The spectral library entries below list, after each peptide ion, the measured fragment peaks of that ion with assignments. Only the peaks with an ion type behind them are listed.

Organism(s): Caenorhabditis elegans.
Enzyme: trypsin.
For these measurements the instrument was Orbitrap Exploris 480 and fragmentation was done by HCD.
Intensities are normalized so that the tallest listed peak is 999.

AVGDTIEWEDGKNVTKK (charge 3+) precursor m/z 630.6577
129.101 88 y1-H2O
130.085 13 y1-NH3
143.117 999 a2
147.112 52 y1
157.096 20 int. VG
159.091 15 W immonium
171.112 281 b2
228.133 23 b3
230.148 22 int. TK
243.134 16 int. IE
256.092 26 int. GDT-H2O
274.102 108 int. GDT
275.207 41 y2
343.159 15 b4
344.177 12 int. TIE
376.254 50 y3
387.186 32 int. GDTI
589.364 25 y5
594.298 12 y10-NH3++
602.815 61 y10++
658.331 42 y11-H2O++
667.336 75 y11++
723.884 67 y12++
765.399 13 y13-H2O++
765.903 18 y13-H2O++ isotope
831.918 39 y14++
832.424 59 y14++ isotope
851.416 82 y15-H2O++
860.426 548 y15++
889.507 69 y8
909.958 20 y16++
1000.530 12 y9-H2O
1018.541 98 y9
1187.592 18 y10-NH3
1204.627 134 y10
1315.646 21 y11-H2O
1333.660 99 y11
P(correct): 0.99

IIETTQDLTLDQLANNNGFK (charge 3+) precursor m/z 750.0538
120.080 299 F immonium
129.101 102 y1-H2O
199.179 623 a2
227.174 352 b2
356.212 83 b3
357.174 143 int. QDL
579.283 104 y5
693.329 371 y6
747.331 160 y7-NH3
764.366 999 y7
801.409 291 b7
877.449 302 y8
988.469 191 y9-NH3
1005.496 84 y9
1006.506 87 y9 isotope
1103.494 87 y10-NH3
1120.526 223 y10
1233.623 110 y11
1334.667 96 y12
P(correct): 0.99

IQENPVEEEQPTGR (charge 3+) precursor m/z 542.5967
159.075 63 int. TG
169.133 107 int. PV-CO
175.118 121 y1
197.128 100 int. PV
215.623 113 y4++
225.124 70 b2-NH3
232.140 78 y2
241.080 187 int. EE-H2O
242.149 178 b2
259.089 91 int. EE
270.649 73 y5-H2O++
430.238 999 y4
468.212 66 b4-NH3
485.234 647 b4
558.297 234 y5
565.256 85 b5-NH3
582.280 256 b5
681.360 207 b6
684.309 77 y12-NH3++
687.341 166 y6
810.395 116 b7
816.389 161 y7
927.414 106 y8-H2O
945.421 587 y8
P(correct): 0.99

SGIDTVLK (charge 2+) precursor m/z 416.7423
129.102 183 y1-H2O
130.085 144 y1-NH3
143.117 221 int. GI-CO
145.060 339 b2
147.112 301 y1
171.113 79 int. GI
173.127 211 int. TV-CO
183.112 28 int. TV-H2O
201.123 97 int. TV
213.159 19 int. VL
217.080 55 int. DT
229.118 50 int. ID
240.133 27 b3-H2O
242.185 51 y2-H2O
258.143 76 b3
260.196 370 y2
286.139 22 int. GID
298.138 191 int. DTV-H2O
312.152 28 int. IDT-H2O
316.149 177 int. DTV
330.165 51 int. IDT
335.708 26 y6-H2O++
344.714 56 y6++
359.264 83 y3
373.171 48 b4
387.188 34 int. GIDT
407.734 36 prec-H2O++
429.232 94 int. IDTV
460.311 241 y4
557.330 56 y5-H2O
558.315 32 y5-NH3
573.285 21 b6
575.337 999 y5
670.407 21 y6-H2O
688.421 318 y6
745.441 418 y7
P(correct): 0.99

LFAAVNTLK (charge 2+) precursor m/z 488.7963
120.080 999 F immonium
129.102 400 y1-H2O
130.086 91 y1-NH3
147.112 209 y1
233.164 884 a2
261.156 576 b2
361.240 62 y3
475.286 112 y4
574.351 155 y5
645.390 296 y6
716.426 938 y7
P(correct): 0.99